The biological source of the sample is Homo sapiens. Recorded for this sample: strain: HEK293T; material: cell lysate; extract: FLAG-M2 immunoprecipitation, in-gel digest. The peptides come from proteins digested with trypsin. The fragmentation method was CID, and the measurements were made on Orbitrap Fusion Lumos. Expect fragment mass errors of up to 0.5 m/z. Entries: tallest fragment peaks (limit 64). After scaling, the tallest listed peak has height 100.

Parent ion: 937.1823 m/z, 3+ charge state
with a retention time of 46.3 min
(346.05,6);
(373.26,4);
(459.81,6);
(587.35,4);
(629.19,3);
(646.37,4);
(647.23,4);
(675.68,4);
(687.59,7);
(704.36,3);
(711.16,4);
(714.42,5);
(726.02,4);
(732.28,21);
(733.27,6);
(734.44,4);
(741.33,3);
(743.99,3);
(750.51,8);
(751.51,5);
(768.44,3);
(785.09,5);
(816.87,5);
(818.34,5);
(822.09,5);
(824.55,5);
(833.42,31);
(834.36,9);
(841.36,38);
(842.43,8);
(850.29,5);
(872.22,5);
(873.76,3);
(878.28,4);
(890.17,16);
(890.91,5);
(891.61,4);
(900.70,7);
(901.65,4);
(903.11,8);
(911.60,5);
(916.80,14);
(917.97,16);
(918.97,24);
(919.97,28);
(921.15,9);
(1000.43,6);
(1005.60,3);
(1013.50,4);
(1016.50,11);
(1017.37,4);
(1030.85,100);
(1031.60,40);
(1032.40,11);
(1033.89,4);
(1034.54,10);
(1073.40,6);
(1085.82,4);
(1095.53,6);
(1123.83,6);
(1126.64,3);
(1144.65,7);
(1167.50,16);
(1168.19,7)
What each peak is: 785.09: y15^2; 833.42: y16^2 +P; 890.17: y17^2 +L; 1030.85: y20^2 +PAL; 1123.83: y22^2 +GE; 750.51: b7; 1031.60: b10 +PAL; 1144.65: b11 +L; 1034.54: b20^2; 732.28: b7-H2O or y14-H2O^2; 1167.50: y23^2 or b23-H2O^2; 751.51: b7 13C
Candidate: VYTISGEPALLPSPEAEAIELAVVKGR, fairly confident, 90%
PTMs: none
Formula: C127H209N31O40
Monoisotopic mass: 2808.5273 Da
Matched intensity: 42%
Bonds covered: 6 of 26
Protein: NMDA receptor synaptonuclear signaling and neuronal migration factor (NSMF, Q6X4W1)
Position in protein: 101-127
Species: Homo sapiens
Measured neutral mass: 2808.525 Da